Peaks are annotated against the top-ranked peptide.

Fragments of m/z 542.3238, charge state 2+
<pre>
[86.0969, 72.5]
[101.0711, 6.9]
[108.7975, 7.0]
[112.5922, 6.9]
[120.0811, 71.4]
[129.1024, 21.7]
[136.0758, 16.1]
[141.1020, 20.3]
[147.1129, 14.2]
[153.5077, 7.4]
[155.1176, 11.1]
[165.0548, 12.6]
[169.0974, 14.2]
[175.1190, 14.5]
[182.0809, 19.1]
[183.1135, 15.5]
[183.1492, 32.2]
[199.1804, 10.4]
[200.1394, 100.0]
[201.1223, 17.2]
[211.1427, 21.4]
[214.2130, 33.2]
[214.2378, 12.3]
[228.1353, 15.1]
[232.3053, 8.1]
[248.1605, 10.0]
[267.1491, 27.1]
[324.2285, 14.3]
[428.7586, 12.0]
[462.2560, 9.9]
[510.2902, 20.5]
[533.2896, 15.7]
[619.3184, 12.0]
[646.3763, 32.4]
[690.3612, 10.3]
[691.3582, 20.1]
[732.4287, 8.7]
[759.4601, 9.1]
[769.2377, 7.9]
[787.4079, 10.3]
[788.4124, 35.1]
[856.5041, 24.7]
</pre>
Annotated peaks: 147.1129: y1+, 533.2896: y5+, 267.1491: y5++, 646.3763: y6+, 759.4601: y7+, 856.5041: y8+, 428.7586: y8++, 228.1353: b2+, 129.1024: y1-H2O+, 200.1394: a2+, 324.2285: int(PLL), 86.0969: immonium L/I, 101.0711: immonium Q
Top hit: VQPLLISADK
Probability: 98%
Mods: none
Calculated mass: 1082.6336 Da
Intensity explained: 42%
Protein match: PHD finger protein 21B (Phf21b, Q8C966)
Residues: 178-187
Species: Mus musculus

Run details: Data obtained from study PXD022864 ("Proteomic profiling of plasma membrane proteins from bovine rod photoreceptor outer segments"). Species listed for the study: Bos taurus and Mus musculus. Sample details: material: retina serial section; section number: 2. The peptides come from proteins digested with trypsin. The instrument in this experiment was Q Exactive HF; ions were fragmented by HCD.